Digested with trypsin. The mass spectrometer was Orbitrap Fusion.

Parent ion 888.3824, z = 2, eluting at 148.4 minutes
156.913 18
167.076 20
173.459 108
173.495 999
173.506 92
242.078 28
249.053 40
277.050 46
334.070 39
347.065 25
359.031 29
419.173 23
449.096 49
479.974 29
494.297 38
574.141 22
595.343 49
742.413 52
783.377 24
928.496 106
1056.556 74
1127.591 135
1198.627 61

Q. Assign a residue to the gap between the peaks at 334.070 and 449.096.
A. Measured gap 115.026 versus residue mass 115.027: a match to aspartate (D).

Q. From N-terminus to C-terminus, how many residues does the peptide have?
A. 15 residues long.

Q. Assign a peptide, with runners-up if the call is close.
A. DC[Carboxymethyl]GDEAAQWFTSFLK
Confidence: 99%
Alternatives: none close

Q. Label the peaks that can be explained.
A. a2 at 249.053 | b2 at 277.050 | b3 at 334.070 | b4 at 449.096 | y4 at 494.297 | y5 at 595.343 | y6 at 742.413 | y7 at 928.496 | y8 at 1056.556 | y9 at 1127.591 | y10 at 1198.627

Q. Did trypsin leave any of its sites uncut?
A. Missed sites: 0.

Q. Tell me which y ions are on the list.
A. y4, y5, y6, y7, y8, y9 and y10.

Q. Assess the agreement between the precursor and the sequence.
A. The expected m/z is 888.3827, making the error -0.3 ppm.